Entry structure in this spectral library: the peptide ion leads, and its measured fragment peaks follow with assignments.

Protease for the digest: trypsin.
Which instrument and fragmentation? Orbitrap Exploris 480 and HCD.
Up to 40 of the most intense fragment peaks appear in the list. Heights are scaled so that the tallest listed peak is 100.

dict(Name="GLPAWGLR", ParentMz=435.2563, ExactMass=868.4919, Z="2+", mz=[120.0813, 129.1031, 141.1029, 143.1187, 147.1135, 158.0933, 159.0931, 169.0979, 171.1143, 175.1202, 199.1816, 200.1413, 226.1562, 227.1769, 228.1332, 244.1673, 288.2051, 300.1729, 301.1883, 327.2030, 345.2210, 350.2024, 355.1771, 401.2227, 412.2061, 418.2496, 446.2773, 460.2229, 514.2864, 530.3317, 531.3054, 543.3259, 600.3494, 602.3448, 626.3709, 643.4162, 644.3796, 699.3958, 757.4659, 771.4824], intensity=[6, 12, 33, 54, 4, 4, 11, 35, 10, 26, 68, 8, 6, 22, 3, 52, 6, 8, 5, 4, 37, 91, 4, 7, 4, 5, 5, 4, 4, 5, 100, 4, 5, 77, 11, 16, 75, 89, 25, 6], assignment=["", "", "internal-PA-28", "a2", "", "y1-17", "imm(W)", "internal-PA", "b2", "y1", "", "", "", "", "", "", "y2", "", "", "", "y3", "y6(2+)", "internal-PAW", "", "", "", "", "", "y4-17", "", "y4", "", "", "y5", "", "", "", "y6", "", ""])
Conf.: 99%